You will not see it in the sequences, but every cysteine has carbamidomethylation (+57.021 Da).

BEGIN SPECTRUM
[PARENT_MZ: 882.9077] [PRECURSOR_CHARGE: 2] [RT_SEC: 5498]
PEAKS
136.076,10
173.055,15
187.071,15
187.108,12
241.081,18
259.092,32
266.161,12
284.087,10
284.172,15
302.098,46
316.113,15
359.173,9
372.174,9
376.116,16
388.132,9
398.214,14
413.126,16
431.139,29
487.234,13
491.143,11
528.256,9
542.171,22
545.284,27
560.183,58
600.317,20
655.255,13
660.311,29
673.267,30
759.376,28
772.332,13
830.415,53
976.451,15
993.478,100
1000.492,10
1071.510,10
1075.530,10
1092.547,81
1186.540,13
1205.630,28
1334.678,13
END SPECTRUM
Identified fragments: 284.172 is y2 | 398.214 is y3 | 545.284 is y4 | 660.311 is y5 | 759.376 is y6 | 830.415 is y7 | 993.478 is y8 | 1092.547 is y9 | 1205.630 is y10 | 1334.678 is y11 | 173.055 is b2 | 302.098 is b3 | 431.139 is b4 | 560.183 is b5 | 673.267 is b6 | 772.332 is b7 | 266.161 is y2-H2O | 528.256 is y4-NH3 | 976.451 is y8-NH3 | 284.087 is b3-H2O | 413.126 is b4-H2O | 542.171 is b5-H2O | 655.255 is b6-H2O | 187.071 is int(GE) | 241.081 is int(EE-H2O) | 259.092 is int(EE) | 316.113 is int(GEE) | 372.174 is int(EEI) | 388.132 is int(EEE) | 136.076 is imm Y
Best match: DGEEEIVYAVDFNHK
Assignment confidence: confident
Runners-up: none close
Modifications: none; Elemental formula: C78H113N19O28; Calculated monoisotopic mass: 1763.8002 Da; Share of listed intensity explained: 86%; From protein: Cleavage and polyadenylation specificity factor subunit 2 (CPSF2, Q9P2I0); Protein's organism: Homo sapiens; Residues the ladder does not order: D1-G2, H14-K15

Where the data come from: Species: Homo sapiens. Sample conditions: strain: LoVo. Proteins were cut into peptides with trypsin. These are HCD spectra.